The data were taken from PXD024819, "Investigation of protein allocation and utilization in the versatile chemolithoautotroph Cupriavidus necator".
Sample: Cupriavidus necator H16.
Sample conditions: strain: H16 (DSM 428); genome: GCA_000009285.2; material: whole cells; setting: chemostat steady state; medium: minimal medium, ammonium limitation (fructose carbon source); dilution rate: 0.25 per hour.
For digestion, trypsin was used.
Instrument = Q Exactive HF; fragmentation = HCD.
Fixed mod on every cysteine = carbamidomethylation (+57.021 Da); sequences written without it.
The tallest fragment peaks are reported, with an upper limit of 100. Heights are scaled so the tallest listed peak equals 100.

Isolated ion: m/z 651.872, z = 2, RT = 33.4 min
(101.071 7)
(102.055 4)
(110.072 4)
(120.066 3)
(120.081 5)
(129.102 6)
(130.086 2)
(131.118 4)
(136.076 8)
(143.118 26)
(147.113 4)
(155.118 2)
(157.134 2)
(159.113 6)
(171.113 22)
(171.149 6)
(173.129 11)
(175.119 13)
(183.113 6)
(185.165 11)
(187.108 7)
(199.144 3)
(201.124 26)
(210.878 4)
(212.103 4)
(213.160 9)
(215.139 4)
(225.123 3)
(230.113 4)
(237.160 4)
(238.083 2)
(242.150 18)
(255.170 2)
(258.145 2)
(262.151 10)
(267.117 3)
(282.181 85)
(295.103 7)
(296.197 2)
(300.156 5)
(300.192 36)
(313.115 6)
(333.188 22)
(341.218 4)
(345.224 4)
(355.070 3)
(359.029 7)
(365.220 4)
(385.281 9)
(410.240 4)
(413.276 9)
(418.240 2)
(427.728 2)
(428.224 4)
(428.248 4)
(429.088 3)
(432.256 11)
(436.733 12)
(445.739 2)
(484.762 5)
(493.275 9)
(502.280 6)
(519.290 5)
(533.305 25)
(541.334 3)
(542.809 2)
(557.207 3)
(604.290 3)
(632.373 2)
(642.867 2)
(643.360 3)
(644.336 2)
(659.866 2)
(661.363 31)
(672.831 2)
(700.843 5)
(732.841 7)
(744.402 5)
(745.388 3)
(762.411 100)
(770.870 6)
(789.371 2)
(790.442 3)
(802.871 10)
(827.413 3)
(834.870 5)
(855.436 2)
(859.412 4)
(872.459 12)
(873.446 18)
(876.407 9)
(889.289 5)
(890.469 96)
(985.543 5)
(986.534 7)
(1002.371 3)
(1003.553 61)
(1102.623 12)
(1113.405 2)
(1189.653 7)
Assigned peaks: y1 +R = 175.119, y2 +S = 262.151, y3 +A = 333.188, y4 +V = 432.256, y5 +T = 533.305, y6 +Q = 661.363, y7 +T = 762.411, y8 +Q = 890.469, y8²⁺ = 445.739, y9 +L = 1003.553, y9²⁺ = 502.280, y10 +V = 1102.623, y11 +S = 1189.653, b2 +LS = 201.124, b3 +V = 300.192, b4 +L = 413.276, b5 +Q = 541.334, y6-NH3 = 644.336, y7-H2O = 744.402, y7-NH3 = 745.388, y8-H2O = 872.459, y8-NH3 = 873.446, y8-H2O²⁺ = 436.733, y9-H2O = 985.543, y9-NH3 = 986.534, y9-H2O²⁺ = 493.275, y10-H2O²⁺ = 542.809, b2-H2O = 183.113, b3-H2O = 282.181, a2 = 173.129, a4 = 385.281, p-H2O²⁺ = 642.867, p-NH3²⁺ = 643.360, int. VA-CO = 143.118, int. SV-CO = 159.113, int. VA = 171.113, int. VL-CO = 185.165, int. SV = 187.108, int. QT-H2O = 212.103, int. VL = 213.160, int. QT = 230.113, int. LQ = 242.150, int. VAS = 258.145, int. VLQ = 341.218, int. SVLQ = 428.248, immonium Q = 101.071
Shortlist: {"LSVLQTQTVASR": "very high, 99%"}
Formula: C55H99N17O19 | Share of listed intensity explained: 78% | Backbone bonds with an ion: 11 of 11 | Protein match: Response regulator (H16_A3117, Q0K729) | Residues: 146-157 | Species: Cupriavidus necator | Neutral mass: 1301.729 Da